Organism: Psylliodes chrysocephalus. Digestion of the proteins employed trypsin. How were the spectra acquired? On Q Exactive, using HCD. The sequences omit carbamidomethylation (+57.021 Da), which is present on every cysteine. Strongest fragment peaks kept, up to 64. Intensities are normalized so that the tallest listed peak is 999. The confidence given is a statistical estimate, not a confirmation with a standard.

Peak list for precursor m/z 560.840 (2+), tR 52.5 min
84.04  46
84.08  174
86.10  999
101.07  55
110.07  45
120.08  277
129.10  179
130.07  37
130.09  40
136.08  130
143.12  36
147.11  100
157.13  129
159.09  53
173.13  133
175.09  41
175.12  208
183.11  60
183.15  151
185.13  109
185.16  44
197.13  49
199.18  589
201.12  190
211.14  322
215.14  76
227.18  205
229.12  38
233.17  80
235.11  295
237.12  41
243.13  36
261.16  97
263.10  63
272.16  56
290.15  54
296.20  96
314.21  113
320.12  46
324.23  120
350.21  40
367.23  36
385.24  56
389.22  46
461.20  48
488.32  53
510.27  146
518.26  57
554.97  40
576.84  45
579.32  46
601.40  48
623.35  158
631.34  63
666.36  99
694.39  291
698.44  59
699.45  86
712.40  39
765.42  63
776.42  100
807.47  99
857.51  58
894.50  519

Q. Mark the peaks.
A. 175.12 is y1+; 510.27 is y4+; 623.35 is y5+; 694.39 is y6+; 807.47 is y7+; 894.50 is y8+; 227.18 is b2+; 314.21 is b3+; 296.20 is b3-H2O+; 199.18 is a2+; 157.13 is internal LA-CO; 173.13 is internal LS-CO; 183.11 is internal LS-H2O; 185.13 is internal LA; 201.12 is internal LS; 235.11 is internal YA; 272.16 is internal SLA; 385.24 is internal LSLA; 86.10 is immonium L/I; 136.08 is immonium Y

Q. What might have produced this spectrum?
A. LLSLAIYATR (high)

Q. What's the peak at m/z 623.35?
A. The m/z 623.35 peak is y5+, meaning the last 5 residues (IYATR), charge 1+.

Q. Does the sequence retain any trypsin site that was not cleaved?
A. No, none.

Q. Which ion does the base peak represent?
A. The peak at m/z 86.10 belongs to immonium L/I, i.e. the immonium ion of leucine or isoleucine.